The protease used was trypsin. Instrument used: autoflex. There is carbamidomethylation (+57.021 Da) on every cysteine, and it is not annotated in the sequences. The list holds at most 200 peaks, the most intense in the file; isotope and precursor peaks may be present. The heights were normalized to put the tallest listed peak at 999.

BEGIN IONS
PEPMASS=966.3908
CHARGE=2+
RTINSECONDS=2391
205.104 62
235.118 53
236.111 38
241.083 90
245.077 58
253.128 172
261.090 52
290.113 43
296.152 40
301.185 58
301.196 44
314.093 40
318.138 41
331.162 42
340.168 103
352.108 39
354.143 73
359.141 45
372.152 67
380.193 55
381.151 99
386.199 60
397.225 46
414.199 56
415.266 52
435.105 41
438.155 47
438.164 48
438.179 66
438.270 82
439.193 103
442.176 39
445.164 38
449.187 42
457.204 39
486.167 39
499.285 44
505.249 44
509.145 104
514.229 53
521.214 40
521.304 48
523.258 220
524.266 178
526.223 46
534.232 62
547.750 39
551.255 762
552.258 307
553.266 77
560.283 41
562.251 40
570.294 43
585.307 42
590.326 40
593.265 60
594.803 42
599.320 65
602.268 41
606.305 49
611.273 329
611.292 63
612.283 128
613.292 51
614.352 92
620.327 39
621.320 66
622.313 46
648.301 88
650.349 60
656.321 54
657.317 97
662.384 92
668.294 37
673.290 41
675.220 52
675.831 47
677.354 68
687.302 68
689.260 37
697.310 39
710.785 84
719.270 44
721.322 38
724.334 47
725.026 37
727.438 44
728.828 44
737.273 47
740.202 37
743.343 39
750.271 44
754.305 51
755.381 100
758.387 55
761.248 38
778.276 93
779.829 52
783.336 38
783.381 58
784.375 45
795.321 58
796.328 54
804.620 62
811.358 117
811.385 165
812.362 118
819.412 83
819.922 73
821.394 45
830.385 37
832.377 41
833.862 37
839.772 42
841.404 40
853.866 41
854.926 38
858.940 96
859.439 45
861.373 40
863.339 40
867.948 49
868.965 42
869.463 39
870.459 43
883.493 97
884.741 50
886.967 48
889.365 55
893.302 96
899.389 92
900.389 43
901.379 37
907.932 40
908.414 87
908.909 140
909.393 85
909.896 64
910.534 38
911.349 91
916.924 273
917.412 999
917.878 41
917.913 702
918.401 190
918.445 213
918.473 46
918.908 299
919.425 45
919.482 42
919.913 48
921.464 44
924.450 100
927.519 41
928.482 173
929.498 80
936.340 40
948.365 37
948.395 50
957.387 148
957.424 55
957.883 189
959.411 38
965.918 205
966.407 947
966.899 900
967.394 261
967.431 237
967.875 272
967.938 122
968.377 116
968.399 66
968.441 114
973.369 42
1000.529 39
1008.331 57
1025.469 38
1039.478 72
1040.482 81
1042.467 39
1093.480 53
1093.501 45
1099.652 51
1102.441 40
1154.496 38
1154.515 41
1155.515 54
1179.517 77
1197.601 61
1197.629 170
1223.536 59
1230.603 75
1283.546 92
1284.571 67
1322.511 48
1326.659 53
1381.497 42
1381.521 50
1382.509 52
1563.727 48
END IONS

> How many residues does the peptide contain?
It contains 17 residues.

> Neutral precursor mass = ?
The neutral mass is 1930.767 Da, from (m/z − 1.00728) × 2.

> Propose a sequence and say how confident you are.
HQDGLPYIDDS[+79.9663]PSSSPH 95%

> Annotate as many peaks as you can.
253.128 y2, 340.168 y3, 514.229 y5, 611.273 y6, 778.276 y7, 893.302 y8, 1008.331 y9, 1381.521 y12, 381.151 b3, 438.179 b4, 551.255 b5, 648.301 b6, 811.385 b7, 924.450 b8, 1039.478 b9, 1154.515 b10, 235.118 y2-H2O, 593.265 y6-H2O, 795.321 y8-H3PO4, 438.155 y8-H2O(2+), 1283.546 y12-H3PO4, 889.365 y16-NH3(2+), 534.232 b5-NH3, 1223.536 b11-H3PO4, 523.258 a5, 783.381 a7, 917.412 prec-H3PO4(2+), 957.387 prec-H2O(2+), 957.883 prec-NH3(2+), 414.199 int(QDGL), 552.258 b5 M+1, 553.266 b5 M+2, 796.328 y8-H3PO4 M+1, 917.913 prec-H3PO4(2+) M+1, 1040.482 b9 M+1, 1155.515 b10 M+1

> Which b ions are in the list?
b3, b4, b5, b6, b7, b8, b9 and b10.

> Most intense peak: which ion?
That peak, m/z 917.412, is prec-H3PO4(2+): the whole peptide after loss of phosphoric acid.